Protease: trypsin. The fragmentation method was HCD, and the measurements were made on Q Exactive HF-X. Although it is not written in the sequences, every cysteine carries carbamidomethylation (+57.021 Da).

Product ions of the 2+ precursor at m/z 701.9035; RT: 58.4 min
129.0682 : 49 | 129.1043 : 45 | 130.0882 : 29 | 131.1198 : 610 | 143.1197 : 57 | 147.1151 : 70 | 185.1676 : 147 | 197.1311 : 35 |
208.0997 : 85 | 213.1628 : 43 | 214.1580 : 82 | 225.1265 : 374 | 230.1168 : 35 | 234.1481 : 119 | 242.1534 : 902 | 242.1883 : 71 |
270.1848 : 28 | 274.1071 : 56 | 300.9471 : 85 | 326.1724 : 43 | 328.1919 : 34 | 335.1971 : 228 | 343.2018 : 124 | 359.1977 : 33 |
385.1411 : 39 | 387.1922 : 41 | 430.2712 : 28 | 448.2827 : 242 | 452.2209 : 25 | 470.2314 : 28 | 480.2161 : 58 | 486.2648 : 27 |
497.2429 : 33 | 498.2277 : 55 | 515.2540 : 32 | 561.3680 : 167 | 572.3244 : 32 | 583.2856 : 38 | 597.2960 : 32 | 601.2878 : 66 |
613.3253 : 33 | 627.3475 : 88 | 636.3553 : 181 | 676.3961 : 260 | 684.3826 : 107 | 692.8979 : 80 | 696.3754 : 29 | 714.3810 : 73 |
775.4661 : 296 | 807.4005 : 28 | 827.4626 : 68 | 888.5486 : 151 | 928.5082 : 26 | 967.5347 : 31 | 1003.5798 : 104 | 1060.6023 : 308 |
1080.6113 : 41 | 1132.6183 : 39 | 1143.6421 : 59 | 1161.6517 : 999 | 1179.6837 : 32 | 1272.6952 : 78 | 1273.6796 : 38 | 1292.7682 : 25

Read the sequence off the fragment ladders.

At charge 2+, a precursor m/z of 701.9035 gives a neutral mass of 1401.792 Da.

Reading the y ions from the C-terminus, with water plus a proton (19.018) as the start:
y1 147.1151: +128.0973 = K
y2 234.1481: +87.0330 = S
y3 335.1971: +101.0490 = T
y4 448.2827: +113.0856 = L/I
y5 561.3680: +113.0853 = L/I
y6 676.3961: +115.0281 = D
y7 775.4661: +99.0700 = V
y8 888.5486: +113.0825 = L/I
y9 1003.5798: +115.0312 = D
y10 1060.6023: +57.0225 = G
y11 1161.6517: +101.0494 = T
Interval from the last y ion to the full peptide (MH+): 241.15 = maybe L/I + Q; order not shown

Reading from the N-terminal end, the b series starts at a proton (1.007):
b2 242.1534: +241.1461 = maybe L/I + Q; order not shown
b3 343.2018: +101.0484 = T
b5 515.2540: +172.0522 = maybe D + G; order not shown

Together the steps give <gap 241.1461>TGDLVDLLTSK, with each open stretch written as its mass. I and L are not distinguished.

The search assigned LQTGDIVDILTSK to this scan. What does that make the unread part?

Gap 241.1461 -> LQ (241.143)
The peptide's calculated mass is 1401.772 Da.

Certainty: confident, 99%
Peak annotations: 147.1151: y1 | 234.1481: y2 | 335.1971: y3 | 448.2827: y4 | 561.3680: y5 | 676.3961: y6 | 775.4661: y7 | 888.5486: y8 | 1003.5798: y9 | 1060.6023: y10 | 1161.6517: y11 | 242.1534: b2 | 343.2018: b3 | 515.2540: b5 | 129.1043: y1-H2O | 130.0882: y1-NH3 | 430.2712: y4-H2O | 1143.6421: y11-H2O | 572.3244: y11-H2O(2+) | 1272.6952: y12-NH3 | 636.3553: y12-H2O(2+) | 225.1265: b2-NH3 | 326.1724: b3-NH3 | 497.2429: b5-H2O | 498.2277: b5-NH3 | 214.1580: a2 | 692.8979: parent-H2O(2+) | 230.1168: internal-QT | 274.1071: internal-TGD | 387.1922: internal-TGDI
Another precursor seems to contribute: LVDNGDTVLVIEHNLDVIK, 3+, precursor 702.73. Ions: 213.1628: b2 | 328.1919: b3 | 967.5347: y8 | 1179.6837: y10 | 1292.7682: y11